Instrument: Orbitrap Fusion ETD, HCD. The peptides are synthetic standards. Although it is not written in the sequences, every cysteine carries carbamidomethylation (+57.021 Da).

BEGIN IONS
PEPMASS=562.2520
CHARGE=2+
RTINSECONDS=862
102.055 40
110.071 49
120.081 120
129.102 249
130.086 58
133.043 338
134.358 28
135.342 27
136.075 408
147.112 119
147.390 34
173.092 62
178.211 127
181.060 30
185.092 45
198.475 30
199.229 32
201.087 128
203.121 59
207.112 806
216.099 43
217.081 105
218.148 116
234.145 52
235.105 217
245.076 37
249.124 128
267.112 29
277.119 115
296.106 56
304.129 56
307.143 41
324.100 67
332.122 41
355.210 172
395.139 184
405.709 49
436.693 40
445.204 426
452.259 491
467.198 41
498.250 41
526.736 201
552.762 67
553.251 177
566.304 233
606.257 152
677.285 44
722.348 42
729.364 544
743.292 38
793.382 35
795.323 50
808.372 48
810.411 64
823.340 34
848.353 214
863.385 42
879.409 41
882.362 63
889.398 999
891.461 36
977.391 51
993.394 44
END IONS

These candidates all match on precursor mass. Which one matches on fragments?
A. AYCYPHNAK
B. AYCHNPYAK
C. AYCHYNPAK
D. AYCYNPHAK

D, which is AYCYNPHAK. Matched b and y ion counts: 10 for A, 10 for B, 9 for C and 12 for D.

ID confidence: very high
Fragment ions: 889.398: y(7); 207.112: a(2); 729.364: y(6); 452.259: y(4); 445.204: y(7)^2; 136.075: immonium Y; 133.043: immonium C(cam); 129.102: y(1)-H2O; 566.304: y(5); 235.105: b(2); 526.736: y(8)^2; 395.139: b(3); 553.251: prec-H2O^2; 355.210: y(3); 147.112: y(1); 218.148: y(2); 324.100: int YC; 130.086: y(1)-NH3; 296.106: int YC-CO; 977.391: b(8); 110.071: immonium H; 436.693: y(7)-NH3^2